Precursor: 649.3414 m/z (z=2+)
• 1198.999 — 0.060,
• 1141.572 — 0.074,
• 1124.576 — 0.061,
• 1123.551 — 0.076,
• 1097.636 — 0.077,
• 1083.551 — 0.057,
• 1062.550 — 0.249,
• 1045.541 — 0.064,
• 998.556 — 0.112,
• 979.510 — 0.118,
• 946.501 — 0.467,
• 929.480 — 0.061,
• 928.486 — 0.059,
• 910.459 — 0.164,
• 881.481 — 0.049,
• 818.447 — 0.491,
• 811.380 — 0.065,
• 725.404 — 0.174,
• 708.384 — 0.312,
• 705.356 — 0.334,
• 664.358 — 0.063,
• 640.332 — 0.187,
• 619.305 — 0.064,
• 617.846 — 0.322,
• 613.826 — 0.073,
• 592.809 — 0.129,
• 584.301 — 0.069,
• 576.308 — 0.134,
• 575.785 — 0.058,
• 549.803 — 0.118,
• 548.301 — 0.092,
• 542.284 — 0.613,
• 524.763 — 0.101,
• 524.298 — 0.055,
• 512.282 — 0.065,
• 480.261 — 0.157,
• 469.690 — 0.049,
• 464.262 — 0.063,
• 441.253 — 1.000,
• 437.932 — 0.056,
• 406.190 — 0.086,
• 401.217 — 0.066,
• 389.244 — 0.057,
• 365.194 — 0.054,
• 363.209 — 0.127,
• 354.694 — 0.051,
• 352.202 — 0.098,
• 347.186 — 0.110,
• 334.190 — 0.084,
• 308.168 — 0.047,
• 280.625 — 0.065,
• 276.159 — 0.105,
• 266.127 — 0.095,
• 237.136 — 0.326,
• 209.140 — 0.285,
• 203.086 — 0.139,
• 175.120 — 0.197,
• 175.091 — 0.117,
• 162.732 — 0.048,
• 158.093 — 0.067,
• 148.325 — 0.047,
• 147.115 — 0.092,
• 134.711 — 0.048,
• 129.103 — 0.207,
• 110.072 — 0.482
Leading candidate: AMVDGVPARPER
Posterior probability: 98%
Elemental formula: C54H92N18O17S
Monoisotopic mass: 1296.6609 Da
Precursor mass error: +5.7 ppm
Matched intensity: 29%
Protein: Glycosyltransferase RgtA/B/C/D-like domain-containing protein (C3Y92_19470, A0A4P6HT11)
Order taken from the database: V3-D4, G5-V6, P7-R9, P10-E11
Marked peaks: 158.093 (y1-NH3), 175.091 (a2), 175.120 (y1), 203.086 (b2), 354.694 (y6-NH3^2), 363.209 (y6^2), 401.217 (y3), 441.253 (y8^2), 548.301 (y10^2), 613.826 (y11^2), 640.332 (p-H2O^2), 708.384 (y6-NH3), 725.404 (y6), 979.510 (y9-NH3), 1123.551 (b11)

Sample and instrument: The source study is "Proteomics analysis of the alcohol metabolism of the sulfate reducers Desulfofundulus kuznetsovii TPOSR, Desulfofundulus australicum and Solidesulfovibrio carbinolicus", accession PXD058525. Experimental condition: material: cells; genotype: wild type; treatment: electron donor: ethanol; dose: 20 mM; medium: sulfate basal medium with cobalt and vitamin B12; time: mid-exponential phase. The digestion used trypsin. Acquired on Orbitrap Exploris 480 with HCD.